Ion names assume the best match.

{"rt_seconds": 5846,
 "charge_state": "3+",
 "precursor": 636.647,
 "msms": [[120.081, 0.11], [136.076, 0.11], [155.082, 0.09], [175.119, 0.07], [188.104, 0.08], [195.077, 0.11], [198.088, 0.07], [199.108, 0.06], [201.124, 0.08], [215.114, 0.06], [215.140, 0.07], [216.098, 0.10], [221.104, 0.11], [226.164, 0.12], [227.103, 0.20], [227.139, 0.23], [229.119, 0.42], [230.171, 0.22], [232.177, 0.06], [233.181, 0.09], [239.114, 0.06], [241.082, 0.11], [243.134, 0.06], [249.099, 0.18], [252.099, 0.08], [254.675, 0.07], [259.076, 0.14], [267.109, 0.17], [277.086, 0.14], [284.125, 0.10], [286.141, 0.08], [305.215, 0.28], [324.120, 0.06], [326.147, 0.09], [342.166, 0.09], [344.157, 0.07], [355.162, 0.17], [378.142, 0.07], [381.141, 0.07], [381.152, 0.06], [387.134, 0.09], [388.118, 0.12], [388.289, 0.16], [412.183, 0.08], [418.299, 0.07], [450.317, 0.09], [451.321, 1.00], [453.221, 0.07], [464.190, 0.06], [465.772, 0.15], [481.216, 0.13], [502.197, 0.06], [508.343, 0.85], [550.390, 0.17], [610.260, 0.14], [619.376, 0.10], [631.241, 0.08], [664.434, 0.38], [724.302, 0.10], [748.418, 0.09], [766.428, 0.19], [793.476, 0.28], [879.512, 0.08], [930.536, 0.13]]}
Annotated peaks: 451.321 = y1 | 226.164 = y1²⁺ | 508.343 = y2 | 254.675 = y2²⁺ | 766.428 = y4 | 879.512 = y5 | 227.139 = b2 | 342.166 = b3 | 619.376 = y3-H2O | 748.418 = y4-H2O | 284.125 = int(GPE) | 286.141 = int(LDG) | 355.162 = int(PEQ) | 412.183 = int(GPEQ) | 502.197 = int(PEQM[Oxidation]) | 631.241 = int(PEQM[Oxidation]E) | 305.215 = intact tag
Top candidate: [Acetyl]-ALDGPEQM[Oxidation]ELEEGK[TMTpro] - highly likely
Monoisotopic mass: 1906.9155 Da | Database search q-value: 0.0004 | Measured neutral mass: 1906.919 Da | Residues the ladder does not order: A1-L2, G4-E9

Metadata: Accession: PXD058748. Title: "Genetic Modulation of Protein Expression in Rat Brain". The sample was prepared from Rattus norvegicus. enzyme=trypsin. Which instrument and fragmentation? Orbitrap Fusion and HCD.